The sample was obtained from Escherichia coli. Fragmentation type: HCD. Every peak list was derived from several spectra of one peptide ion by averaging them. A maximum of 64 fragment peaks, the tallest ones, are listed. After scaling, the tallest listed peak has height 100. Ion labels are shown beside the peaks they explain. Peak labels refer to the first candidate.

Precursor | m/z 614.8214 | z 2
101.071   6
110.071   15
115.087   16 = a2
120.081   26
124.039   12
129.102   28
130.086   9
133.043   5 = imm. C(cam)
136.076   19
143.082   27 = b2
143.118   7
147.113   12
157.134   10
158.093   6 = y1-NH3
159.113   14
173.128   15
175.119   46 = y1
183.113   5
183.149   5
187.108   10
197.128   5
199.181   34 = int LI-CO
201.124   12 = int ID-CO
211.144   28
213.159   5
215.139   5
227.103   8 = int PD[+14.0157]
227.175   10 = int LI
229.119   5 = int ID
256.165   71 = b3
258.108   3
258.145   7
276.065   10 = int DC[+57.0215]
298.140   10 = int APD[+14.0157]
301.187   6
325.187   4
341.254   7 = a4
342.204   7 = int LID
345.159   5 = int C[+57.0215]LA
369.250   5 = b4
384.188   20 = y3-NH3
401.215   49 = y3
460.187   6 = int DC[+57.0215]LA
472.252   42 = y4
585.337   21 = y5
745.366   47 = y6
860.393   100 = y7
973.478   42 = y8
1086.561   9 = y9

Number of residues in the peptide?
The peptide is 11 residues long.

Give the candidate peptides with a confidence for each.
AALIDC[+57.0215]LAPD[+14.0157]R
How sure: 0.99

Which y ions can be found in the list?
y1, y3, y4, y5, y6, y7, y8 and y9.

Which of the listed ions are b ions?
b2, b3 and b4.

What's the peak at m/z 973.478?
m/z 973.478 is assigned as y8, that is, the last 8 residues (IDCLAPDR), charge 1+.

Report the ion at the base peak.
m/z 860.393 is due to y7, that is, the last 7 residues (DCLAPDR), charge 1+.